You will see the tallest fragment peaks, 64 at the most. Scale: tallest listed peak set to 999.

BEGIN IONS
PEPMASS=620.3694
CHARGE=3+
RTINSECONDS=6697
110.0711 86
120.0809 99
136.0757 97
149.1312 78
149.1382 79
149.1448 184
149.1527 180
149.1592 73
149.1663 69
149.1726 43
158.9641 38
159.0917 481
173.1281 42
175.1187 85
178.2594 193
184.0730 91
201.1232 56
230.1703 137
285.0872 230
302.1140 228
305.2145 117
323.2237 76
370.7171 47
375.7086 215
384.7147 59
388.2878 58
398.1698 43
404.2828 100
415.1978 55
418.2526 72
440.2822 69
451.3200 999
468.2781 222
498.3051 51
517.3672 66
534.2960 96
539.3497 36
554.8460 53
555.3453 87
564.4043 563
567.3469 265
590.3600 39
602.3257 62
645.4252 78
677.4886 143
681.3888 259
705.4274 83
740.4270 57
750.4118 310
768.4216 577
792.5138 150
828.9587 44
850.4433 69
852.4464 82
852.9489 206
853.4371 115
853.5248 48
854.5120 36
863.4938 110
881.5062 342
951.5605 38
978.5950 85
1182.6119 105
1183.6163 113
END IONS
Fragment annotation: y1+ = 451.3200, y2+ = 564.4043, y3+ = 677.4886, y4+ = 792.5138, y5+ = 978.5950, b1+ = 468.2781, b2+ = 567.3469, b3+ = 681.3888, b4+ = 768.4216, b5+ = 881.5062, b7+ = 1182.6119, b4-H2O+ = 750.4118, b5-H2O+ = 863.4938, a1+ = 440.2822, a2+ = 539.3497, a4+ = 740.4270, int. SI-CO = 173.1281, int. SI = 201.1232, int. WD = 302.1140, int. IWD = 415.1978, imm Y = 136.0757, imm W = 159.0917, tag ion = 305.2145, b7+ isotope = 1183.6163
Top candidate: [TMTpro]-YVNSIWDLLK[TMTpro]
Posterior probability: 0.99
Modifications: a TMTpro tag on the N-terminus and a TMTpro tag on K10
Mass error: +0.8 ppm
Share of listed intensity explained: 60%
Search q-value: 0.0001
Neutral mass: 1858.086 Da

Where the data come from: Sampled organism(s): Mus musculus. Experimental condition: material: heart. Protease used: trypsin. The spectra come from Orbitrap Fusion Lumos, and fragmentation was by HCD.